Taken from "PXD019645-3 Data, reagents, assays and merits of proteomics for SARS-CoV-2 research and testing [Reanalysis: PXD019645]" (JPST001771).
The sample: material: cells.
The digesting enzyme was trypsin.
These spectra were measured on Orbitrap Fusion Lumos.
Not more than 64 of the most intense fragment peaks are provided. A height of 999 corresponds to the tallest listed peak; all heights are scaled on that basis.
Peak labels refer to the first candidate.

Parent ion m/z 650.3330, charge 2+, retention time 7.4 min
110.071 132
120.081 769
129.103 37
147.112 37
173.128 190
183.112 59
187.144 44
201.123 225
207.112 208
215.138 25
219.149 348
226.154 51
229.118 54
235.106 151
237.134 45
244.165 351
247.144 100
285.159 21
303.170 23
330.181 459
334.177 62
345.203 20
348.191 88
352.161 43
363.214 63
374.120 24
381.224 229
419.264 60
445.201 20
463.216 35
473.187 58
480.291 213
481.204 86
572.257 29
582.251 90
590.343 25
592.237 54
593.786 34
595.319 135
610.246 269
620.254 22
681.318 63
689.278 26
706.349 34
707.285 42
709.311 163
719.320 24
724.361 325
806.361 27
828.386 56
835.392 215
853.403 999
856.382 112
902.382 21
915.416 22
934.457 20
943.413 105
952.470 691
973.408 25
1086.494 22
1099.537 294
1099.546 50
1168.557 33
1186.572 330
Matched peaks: 147.112 is y1 +K; 244.165 is y2 +P; 381.224 is y3 +H; 480.291 is y4 +V; 595.319 is y5 +D; 724.361 is y6 +E; 853.403 is y7 +E; 952.470 is y8 +V; 1099.546 is y9 +F; 1186.572 is y10 +S; 593.786 is y10^2+; 201.123 is b2 +IS; 348.191 is b3 +F; 129.103 is y1-18; 226.154 is y2-18; 363.214 is y3-18; 706.349 is y6-18; 835.392 is y7-18; 934.457 is y8-18; 1168.557 is y10-18; 183.112 is b2-18; 330.181 is b3-18; 173.128 is a2; 207.112 is internal SF-28; 219.149 is internal FV-28; 229.118 is internal VE; 235.106 is internal SF; 237.134 is internal VH; 247.144 is internal FV; 334.177 is internal SFV; 352.161 is internal DVH; 374.120 is internal EED; 463.216 is internal SFVE; 473.187 is internal VEED; 481.204 is internal EDVH; 110.071 is H immonium; 120.081 is F immonium
Putative IDs:
* ISFVEEDVHPK | very strong, 99%
Calculated mass: 1298.6507 Da
Error: +0.6 ppm
Explained intensity: 80%
Bonds covered: 10 of 10